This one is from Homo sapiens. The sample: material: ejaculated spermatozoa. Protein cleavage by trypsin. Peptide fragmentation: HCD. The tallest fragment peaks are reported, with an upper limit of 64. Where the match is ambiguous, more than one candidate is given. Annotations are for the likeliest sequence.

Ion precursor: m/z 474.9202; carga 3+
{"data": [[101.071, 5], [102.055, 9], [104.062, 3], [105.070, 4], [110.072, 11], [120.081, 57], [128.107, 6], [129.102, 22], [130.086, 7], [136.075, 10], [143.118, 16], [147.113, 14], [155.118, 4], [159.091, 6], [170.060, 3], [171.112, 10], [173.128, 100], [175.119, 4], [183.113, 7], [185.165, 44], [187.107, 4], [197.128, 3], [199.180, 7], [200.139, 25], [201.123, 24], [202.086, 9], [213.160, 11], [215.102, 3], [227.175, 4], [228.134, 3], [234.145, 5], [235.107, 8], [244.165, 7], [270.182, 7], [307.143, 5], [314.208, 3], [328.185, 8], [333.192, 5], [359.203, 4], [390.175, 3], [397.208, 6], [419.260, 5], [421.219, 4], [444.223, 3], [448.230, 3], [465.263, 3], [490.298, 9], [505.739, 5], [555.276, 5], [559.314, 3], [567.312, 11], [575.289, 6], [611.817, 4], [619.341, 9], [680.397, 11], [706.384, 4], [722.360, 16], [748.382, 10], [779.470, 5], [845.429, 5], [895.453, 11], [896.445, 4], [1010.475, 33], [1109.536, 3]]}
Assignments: {"173.128": "a2", "120.081": "imm(F)", "185.165": "int(LV-CO)", "1010.475": "y9", "201.123": "b2", "129.102": "y1-H2O", "147.113": "y1", "895.453": "y8", "213.160": "int(LV)", "748.382": "y7", "102.055": "imm(E)", "619.341": "y6", "490.298": "y5", "328.185": "int(LVD)", "130.086": "y1-NH3", "183.113": "b2-H2O", "199.180": "int(IL-CO)", "555.276": "y10++", "419.260": "y4", "505.739": "y9++", "187.107": "int(VD-CO)", "611.817": "y11++", "227.175": "int(IL)", "448.230": "y8++", "215.102": "int(VD)", "1109.536": "y10", "314.208": "b3"}
Interpretation: SILVDFEEASGKK [near certain, 99%]
Calculated mass: 1421.7402 Da
Error: -1.0 ppm
Matched intensity: 63%
Cleavages seen: 9 of 12
Source protein: Coiled-coil domain-containing protein 158 (CCDC158, Q5M9N0)
Observed mass: 1421.739 Da
Order not shown by the fragments: S1-I2, S10-K12